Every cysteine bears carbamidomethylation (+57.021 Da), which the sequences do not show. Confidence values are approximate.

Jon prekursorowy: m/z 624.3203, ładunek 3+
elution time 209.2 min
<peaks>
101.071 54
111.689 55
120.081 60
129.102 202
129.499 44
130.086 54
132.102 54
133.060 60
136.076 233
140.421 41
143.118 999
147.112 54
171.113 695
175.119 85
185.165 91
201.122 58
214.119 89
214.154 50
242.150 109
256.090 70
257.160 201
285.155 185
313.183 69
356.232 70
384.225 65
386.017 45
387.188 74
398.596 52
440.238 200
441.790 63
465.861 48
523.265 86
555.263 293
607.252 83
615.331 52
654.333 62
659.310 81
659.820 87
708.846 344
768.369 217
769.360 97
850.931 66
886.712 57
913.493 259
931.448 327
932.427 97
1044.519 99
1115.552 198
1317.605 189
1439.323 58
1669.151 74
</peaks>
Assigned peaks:
immonium Y	136.076
a2	143.118
b2	171.113
y1	175.119
int(NV)	214.119
a3	214.154
b3	242.150
int(VAGG)	285.155
int(N[+0.9840]SAL)	387.188
y4	440.238
y5	555.263
y6	654.333
y12 2+	659.310
y13 2+	708.846
y7	768.369
y17 2+	850.931
y8	931.448
y9	1044.519
y10	1115.552
y12	1317.605
First choice: AVAGGVVN[+0.9840]SALYNVDAGHR - 0.98
Calculated monoisotopic mass: 1869.9333 Da; Error: +3.1 ppm; Explained intensity: 65%; Backbone bonds with an ion: 12 of 18; Protein: Prohibitin 1 (PHB1, P35232); Position in protein: 17-35; Species: Homo sapiens

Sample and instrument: Material from Homo sapiens was analysed. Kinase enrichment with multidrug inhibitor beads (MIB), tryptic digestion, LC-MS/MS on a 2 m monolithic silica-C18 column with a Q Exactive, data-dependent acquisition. The data were collected using HCD fragmentation.